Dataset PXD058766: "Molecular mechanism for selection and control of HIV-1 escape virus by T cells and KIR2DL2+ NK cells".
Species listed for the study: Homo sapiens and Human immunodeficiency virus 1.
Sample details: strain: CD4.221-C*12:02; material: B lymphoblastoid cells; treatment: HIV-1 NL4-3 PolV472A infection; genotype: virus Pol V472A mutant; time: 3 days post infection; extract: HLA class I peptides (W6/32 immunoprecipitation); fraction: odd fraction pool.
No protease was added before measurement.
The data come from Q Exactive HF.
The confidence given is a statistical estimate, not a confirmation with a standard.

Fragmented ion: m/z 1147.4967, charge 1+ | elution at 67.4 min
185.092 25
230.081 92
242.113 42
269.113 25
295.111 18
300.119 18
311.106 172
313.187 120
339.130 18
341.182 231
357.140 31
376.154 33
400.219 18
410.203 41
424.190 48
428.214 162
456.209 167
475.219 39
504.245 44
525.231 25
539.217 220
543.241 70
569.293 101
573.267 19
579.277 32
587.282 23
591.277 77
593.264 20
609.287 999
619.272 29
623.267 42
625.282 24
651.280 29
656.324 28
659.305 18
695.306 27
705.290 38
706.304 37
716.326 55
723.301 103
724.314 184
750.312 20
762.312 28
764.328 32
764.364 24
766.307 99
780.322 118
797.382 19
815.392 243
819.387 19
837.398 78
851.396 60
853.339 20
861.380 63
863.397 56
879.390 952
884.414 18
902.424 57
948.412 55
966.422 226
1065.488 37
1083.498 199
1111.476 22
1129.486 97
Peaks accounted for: 269.113: y2, 609.287: y6, 724.314: y7, 837.398: y8, 311.106: b2, 424.190: b3, 539.217: b4, 723.301: b6, 780.322: b7, 879.390: b8, 966.422: b9, 591.277: y6-H2O, 706.304: y7-H2O, 819.387: y8-H2O, 475.219: b4-CH4SO, 659.305: b6-CH4SO, 705.290: b6-H2O, 716.326: b7-CH4SO, 762.312: b7-H2O, 815.392: b8-CH4SO, 861.380: b8-H2O, 902.424: b9-CH4SO, 948.412: b9-H2O, 695.306: a6, 851.396: a8, 1083.498: p-CH4SO, 1129.486: p-H2O, 185.092: int. PS, 242.113: int. PSG, 300.119: int. DPS, 341.182: int. PSGV, 357.140: int. DPSG, 376.154: int. M[Oxidation]ID, 428.214: int. PSGVS
Suggested sequence: YM[Oxidation]IDPSGVSY
Confidence: very high, 99%
Mods: oxidation on M2 | Chemical formula: C51H74N10O18S | Calculated monoisotopic mass: 1146.4903 Da | Error: -0.8 ppm | Matched intensity: 78% | Backbone bonds with an ion: 7 of 9 | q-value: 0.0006 | Source protein: Proteasome subunit alpha type-3 (PSMA3, P25788) | Residues: 150-159 | Protein's organism: Homo sapiens | Precursor neutral mass: 1146.489 Da | Stretches of unproven order: Y1-M2, P5-S6